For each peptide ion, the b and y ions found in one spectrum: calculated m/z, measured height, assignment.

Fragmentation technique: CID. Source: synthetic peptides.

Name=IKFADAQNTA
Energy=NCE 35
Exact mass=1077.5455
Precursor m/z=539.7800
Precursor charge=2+
mass,rel_int,assignment
191.103,6,y2
242.186,20,b2
288.163,2,b5(2+)
305.146,8,y3
387.711,2,b7(2+)
389.255,4,b3
433.204,14,y4
444.732,8,b8(2+)
460.292,24,b4
483.238,4,y9(2+)
495.256,100,b9(2+)
504.241,27,y5
575.319,29,b5
619.268,8,y6
646.356,14,b6
690.305,4,y7
774.414,22,b7
837.374,35,y8
888.457,10,b8
989.505,2,b9

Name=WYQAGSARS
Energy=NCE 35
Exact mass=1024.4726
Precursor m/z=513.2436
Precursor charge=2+
mass,rel_int,assignment
262.151,3,y2
333.188,12,y3
338.672,6,y7(2+)
350.150,31,b2
420.220,9,y4
460.722,38,b8(2+)
477.242,52,y5
478.208,36,b3
548.279,59,y6
549.246,30,b4
606.267,5,b5
676.337,100,y7
693.299,3,b6
839.401,8,y8

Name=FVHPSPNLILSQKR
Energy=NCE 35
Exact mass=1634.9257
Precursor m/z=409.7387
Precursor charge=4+
mass,rel_int,assignment
173.440,1,y4(3+)
175.119,5,y1
247.144,5,b2
259.656,5,y4(2+)
284.648,27,b5(2+)
286.524,3,y7(3+)
303.214,3,y2
316.198,30,y5(2+)
324.538,3,y8(3+)
333.174,5,b6(2+)
356.889,69,y9(3+)
372.740,49,y6(2+)
384.203,55,b3
385.900,4,y10(3+)
390.195,20,b7(2+)
418.251,47,y11(3+)
429.282,41,y7(2+)
431.272,3,y3
446.737,17,b8(2+)
463.937,31,y12(3+)
481.256,6,b4
486.303,17,y8(2+)
487.945,2,b13(3+)
496.960,32,y13(3+)
503.279,3,b9(2+)
518.305,18,y4
534.830,100,y9(2+)
568.288,21,b5
578.346,9,y10(2+)
626.872,23,y11(2+)
631.389,21,y5
744.473,2,y6
779.383,9,b7
892.468,3,b8

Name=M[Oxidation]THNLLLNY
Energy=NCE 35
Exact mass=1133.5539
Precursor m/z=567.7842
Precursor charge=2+
mass,rel_int,assignment
182.081,6,y1
250.600,4,b4(2+)
296.124,42,y2
363.684,2,b6(2+)
386.149,3,b3
409.208,24,y3
420.226,14,b7(2+)
477.247,100,b8(2+)
494.267,2,y8(2+)
500.192,2,b4
522.292,10,y4
613.276,11,b5
726.360,41,b6
839.444,83,b7
953.487,23,b8

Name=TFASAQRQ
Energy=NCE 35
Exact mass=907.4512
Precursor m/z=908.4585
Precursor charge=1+
mass,rel_int,assignment
303.178,1,y2
320.160,2,b3
407.193,2,b4
431.236,4,y3
478.230,5,b5
502.273,5,y4
589.305,6,y5
606.288,5,b6
660.342,6,y6
762.389,100,b7
807.411,6,y7

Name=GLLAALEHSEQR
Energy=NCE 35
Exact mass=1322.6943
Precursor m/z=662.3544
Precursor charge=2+
mass,rel_int,assignment
284.197,14,b3
303.178,35,y2
355.234,11,b4
393.180,2,y6(2+)
426.271,24,b5
432.220,12,y3
446.748,1,b9(2+)
449.723,7,y7(2+)
485.241,26,y8(2+)
511.269,14,b10(2+)
519.252,52,y4
520.760,50,y9(2+)
539.355,13,b6
575.299,2,b11(2+)
577.302,61,y10(2+)
633.844,21,y11(2+)
656.311,65,y5
668.398,4,b7
785.354,100,y6
805.457,32,b8
892.489,12,b9
898.438,85,y7
969.475,69,y8
1021.531,33,b10
1040.512,37,y9
1149.590,9,b11
1153.596,5,y10

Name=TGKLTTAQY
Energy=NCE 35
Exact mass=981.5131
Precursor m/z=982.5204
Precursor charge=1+
mass,rel_int,assignment
287.171,2,b3
310.140,2,y2
381.177,2,y3
400.255,11,b4
482.225,1,y4
501.303,22,b5
583.272,13,y5
602.351,30,b6
673.388,77,b7
696.356,8,y6
801.446,100,b8
824.451,18,y7
881.473,2,y8

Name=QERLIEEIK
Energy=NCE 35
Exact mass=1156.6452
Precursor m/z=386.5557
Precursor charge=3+
mass,rel_int,assignment
130.602,9,y2(2+)
147.113,16,y1
259.645,6,y4(2+)
260.197,100,y2
316.187,6,y5(2+)
320.692,6,b5(2+)
372.729,3,y6(2+)
449.735,38,b7(2+)
450.779,16,y7(2+)
506.277,12,b8(2+)
515.301,6,y8(2+)
518.282,62,y4
631.366,3,y5

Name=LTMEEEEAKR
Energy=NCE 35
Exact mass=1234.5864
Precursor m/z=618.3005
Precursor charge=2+
mass,rel_int,assignment
175.119,2,y1
215.139,6,b2
303.214,6,y2
346.180,2,b3
374.251,12,y3
381.193,2,y6(2+)
445.714,7,y7(2+)
475.222,5,b4
503.294,18,y4
511.235,100,y8(2+)
561.758,48,y9(2+)
604.265,4,b5
632.336,23,y5
733.307,3,b6
761.379,40,y6
862.350,2,b7
890.421,33,y7
933.387,3,b8
1021.462,38,y8
1061.482,3,b9
1122.510,3,y9

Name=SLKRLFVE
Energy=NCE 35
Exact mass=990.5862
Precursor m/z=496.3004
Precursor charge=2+
mass,rel_int,assignment
148.060,8,y1
201.123,15,b2
247.129,30,y2
332.195,2,y5(2+)
373.240,15,b6(2+)
394.197,10,y3
396.242,50,y6(2+)
422.774,100,b7(2+)
452.784,15,y7(2+)
485.319,17,b4
598.404,25,b5
663.382,25,y5
745.472,47,b6
791.477,43,y6
844.540,27,b7

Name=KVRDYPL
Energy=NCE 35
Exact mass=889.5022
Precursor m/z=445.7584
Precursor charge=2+
mass,rel_int,assignment
228.171,2,b2
229.155,67,y2
331.685,5,b5(2+)
380.211,46,b6(2+)
384.272,5,b3
392.218,81,y3
499.299,100,b4
662.362,51,b5
663.346,31,y5
762.414,26,y6

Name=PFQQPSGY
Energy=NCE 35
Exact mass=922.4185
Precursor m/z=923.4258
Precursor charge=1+
mass,rel_int,assignment
326.135,3,y3
373.187,27,b3
423.187,29,y4
501.246,100,b4
551.246,14,y5
598.298,8,b5
679.305,13,y6
685.330,8,b6
742.352,16,b7
826.373,3,y7